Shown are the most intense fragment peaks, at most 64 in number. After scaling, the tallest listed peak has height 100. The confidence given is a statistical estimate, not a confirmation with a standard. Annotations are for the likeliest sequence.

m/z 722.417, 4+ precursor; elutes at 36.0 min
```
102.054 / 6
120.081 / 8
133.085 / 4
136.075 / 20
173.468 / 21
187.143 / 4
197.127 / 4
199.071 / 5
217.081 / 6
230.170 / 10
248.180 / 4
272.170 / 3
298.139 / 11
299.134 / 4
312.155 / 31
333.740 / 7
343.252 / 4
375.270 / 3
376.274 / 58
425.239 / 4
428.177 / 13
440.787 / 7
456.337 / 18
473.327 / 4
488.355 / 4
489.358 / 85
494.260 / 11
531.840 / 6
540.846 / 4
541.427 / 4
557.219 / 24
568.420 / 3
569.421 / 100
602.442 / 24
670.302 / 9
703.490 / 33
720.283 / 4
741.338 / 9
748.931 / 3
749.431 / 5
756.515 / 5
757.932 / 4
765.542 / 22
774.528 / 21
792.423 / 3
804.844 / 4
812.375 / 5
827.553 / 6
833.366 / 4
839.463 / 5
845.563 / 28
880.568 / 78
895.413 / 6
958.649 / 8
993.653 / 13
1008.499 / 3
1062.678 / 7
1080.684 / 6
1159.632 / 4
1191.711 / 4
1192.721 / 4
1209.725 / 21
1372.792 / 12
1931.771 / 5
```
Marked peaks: immonium E at 102.05, immonium Y at 136.08, internal PV at 197.13, internal SE-18 at 199.07, internal SE at 217.08, tag ion at 230.17, internal PSN at 299.13, internal PVD at 312.16, b1 at 343.25, y1 at 376.27, internal IPVD at 425.24, internal PSNE at 428.18, b2 at 456.34, y2 at 489.36, a3 at 541.43, internal PSNEE at 557.22, b3 at 569.42, y3 at 602.44, internal PSNEEI at 670.30, y4 at 703.49, y12-18^2 at 748.93, y12-18^2 M+1 at 749.43, y5-18 at 756.52, y12^2 at 757.93, b5 at 765.54, y5 at 774.53, y6-18 at 827.55, y13^2 at 839.46, y6 at 845.56, b6 at 880.57, y7 at 958.65, b7 at 993.65, b8-18 at 1062.68, b8 at 1080.68, b9-18 at 1191.71, b9-18 M+1 at 1192.72, b9 at 1209.73, b10 at 1372.79
Candidate sequences: {"[TMT6plex]-LLIPVDLSEYPSNEEIAATLLK[TMT6plex]": "secure"}
Modifications: a TMT 6/10/11-plex tag on the N-terminus and a TMT 6/10/11-plex tag on K22
Chemical formula: C127[13C]8H222N26[15N]2O40
Monoisotopic mass: 2885.6407 Da
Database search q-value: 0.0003
Species: Chaetomium thermophilum
Observed mass: 2885.639 Da

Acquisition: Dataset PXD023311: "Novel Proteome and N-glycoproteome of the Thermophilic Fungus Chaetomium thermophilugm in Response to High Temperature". The sample is from Thermochaetoides thermophila. Proteins were digested with trypsin. Fragmentation was carried out by HCD, with Q Exactive Plus as the instrument.